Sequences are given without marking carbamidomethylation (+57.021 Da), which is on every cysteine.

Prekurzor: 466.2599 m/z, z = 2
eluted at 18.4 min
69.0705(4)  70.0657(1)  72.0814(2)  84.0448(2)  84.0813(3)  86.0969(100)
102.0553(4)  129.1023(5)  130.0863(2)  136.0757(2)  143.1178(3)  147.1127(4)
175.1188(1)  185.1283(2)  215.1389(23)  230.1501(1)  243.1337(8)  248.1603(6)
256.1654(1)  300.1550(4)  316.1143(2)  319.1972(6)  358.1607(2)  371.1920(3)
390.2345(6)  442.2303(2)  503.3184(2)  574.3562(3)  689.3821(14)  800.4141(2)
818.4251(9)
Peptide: IEDALAATK, probability 0.99
Formula: C40H70N10O15
Error: +3.3 ppm
Bond coverage: 8 of 8
Precursor neutral mass: 930.505 Da
Residues the ladder does not order: none
Fragment assignments:
Imm-E-H2O: 84.0448
Imm-K-NH3: 84.0813
Imm-L/I: 86.0969
Imm-E: 102.0553
y1-H2O: 129.1023
y1-NH3: 130.0863
y1: 147.1127
AL internal: 185.1283
a2: 215.1389
y2-H2O: 230.1501
b2: 243.1337
y2: 248.1603
ALA internal: 256.1654
DAL internal: 300.1550
EDA internal: 316.1143
y3: 319.1972
b3: 358.1607
DALA internal: 371.1920
y4: 390.2345
y5: 503.3184
y6: 574.3562
y7: 689.3821
y8-H2O: 800.4141
y8: 818.4251

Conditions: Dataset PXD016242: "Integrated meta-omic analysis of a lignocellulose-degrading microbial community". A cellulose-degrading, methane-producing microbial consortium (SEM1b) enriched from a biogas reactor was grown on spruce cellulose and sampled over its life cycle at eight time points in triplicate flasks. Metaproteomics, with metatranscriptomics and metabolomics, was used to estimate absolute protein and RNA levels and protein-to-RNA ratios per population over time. Sample conditions: organism: SEM1b microbial consortium (Ruminiclostridium thermocellum, Coprothermobacter proteolyticus, Methanothermobacter thermautotrophicus and others); material: cells from culture; medium: spruce cellulose medium; time: 23 h. The protein sample was treated with trypsin for digestion. Data were collected with HCD fragmentation on Q Exactive.